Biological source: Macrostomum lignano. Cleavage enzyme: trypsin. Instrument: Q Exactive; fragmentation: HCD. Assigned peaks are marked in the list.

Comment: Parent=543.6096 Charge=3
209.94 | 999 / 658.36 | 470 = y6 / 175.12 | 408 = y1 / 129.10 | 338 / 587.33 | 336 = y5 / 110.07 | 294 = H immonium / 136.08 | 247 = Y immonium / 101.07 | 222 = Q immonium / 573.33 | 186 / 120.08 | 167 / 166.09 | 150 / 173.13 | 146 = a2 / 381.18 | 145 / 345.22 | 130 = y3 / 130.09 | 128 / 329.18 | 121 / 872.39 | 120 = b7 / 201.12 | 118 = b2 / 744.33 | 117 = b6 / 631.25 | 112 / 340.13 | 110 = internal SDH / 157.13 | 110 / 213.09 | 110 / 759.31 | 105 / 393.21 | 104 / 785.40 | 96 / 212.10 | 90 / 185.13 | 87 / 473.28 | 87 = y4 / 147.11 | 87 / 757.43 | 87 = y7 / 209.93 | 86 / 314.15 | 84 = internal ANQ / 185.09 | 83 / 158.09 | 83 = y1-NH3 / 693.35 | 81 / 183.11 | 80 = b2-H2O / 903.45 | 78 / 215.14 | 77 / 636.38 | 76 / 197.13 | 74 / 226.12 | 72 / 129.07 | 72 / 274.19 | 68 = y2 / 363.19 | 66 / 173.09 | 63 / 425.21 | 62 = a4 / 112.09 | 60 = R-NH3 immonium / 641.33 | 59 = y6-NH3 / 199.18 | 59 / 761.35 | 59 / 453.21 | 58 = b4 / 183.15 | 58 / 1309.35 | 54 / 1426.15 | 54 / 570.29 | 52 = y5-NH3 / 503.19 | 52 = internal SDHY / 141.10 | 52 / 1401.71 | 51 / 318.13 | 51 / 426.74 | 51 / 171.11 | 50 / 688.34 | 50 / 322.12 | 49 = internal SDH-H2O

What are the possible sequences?
ISDHYQQVANQAVR
Chance of being right: 0.99

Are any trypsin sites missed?
No missed sites.